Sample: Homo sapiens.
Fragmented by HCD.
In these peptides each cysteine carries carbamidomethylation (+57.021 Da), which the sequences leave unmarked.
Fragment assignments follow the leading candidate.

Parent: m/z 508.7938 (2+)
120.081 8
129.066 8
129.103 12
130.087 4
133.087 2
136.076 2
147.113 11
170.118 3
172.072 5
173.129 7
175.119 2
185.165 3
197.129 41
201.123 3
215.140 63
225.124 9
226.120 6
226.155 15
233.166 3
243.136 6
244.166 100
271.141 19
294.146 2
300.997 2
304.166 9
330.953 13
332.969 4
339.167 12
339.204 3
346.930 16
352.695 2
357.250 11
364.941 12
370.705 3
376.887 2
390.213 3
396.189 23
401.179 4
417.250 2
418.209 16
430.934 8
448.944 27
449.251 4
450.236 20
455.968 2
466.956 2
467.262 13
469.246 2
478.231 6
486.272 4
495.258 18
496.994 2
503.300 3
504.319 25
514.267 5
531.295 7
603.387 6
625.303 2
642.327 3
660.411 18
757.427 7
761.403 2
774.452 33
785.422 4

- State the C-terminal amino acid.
  K, that is, lysine.

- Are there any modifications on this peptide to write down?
  No, none.

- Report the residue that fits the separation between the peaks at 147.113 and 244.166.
  Peak-to-peak difference 97.053; matches proline (P), residue mass 97.053.

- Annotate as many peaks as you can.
  y1	147.113
y2	244.166
y3	357.250
y4	504.319
y5	603.387
y6	660.411
y7	774.452
b2	243.136
y1-H2O	129.103
y1-NH3	130.087
y2-H2O	226.155
y7-NH3	757.427
b2-H2O	225.124
b3-H2O	339.167
b4-H2O	396.189
b5-H2O	495.258
b6-H2O	642.327
a2	215.140
int. NG	172.072
int. NGV	271.141
int. GVF	304.166
int. GVFI	417.250
int. NGVF	418.209
imm(F)	120.081

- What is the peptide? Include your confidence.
  1. EINGVFIPK (0.99)

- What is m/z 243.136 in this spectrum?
  m/z 243.136 is b2: the first 2 residues (EI), charge 1+.

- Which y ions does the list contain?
  y1, y2, y3, y4, y5, y6 and y7.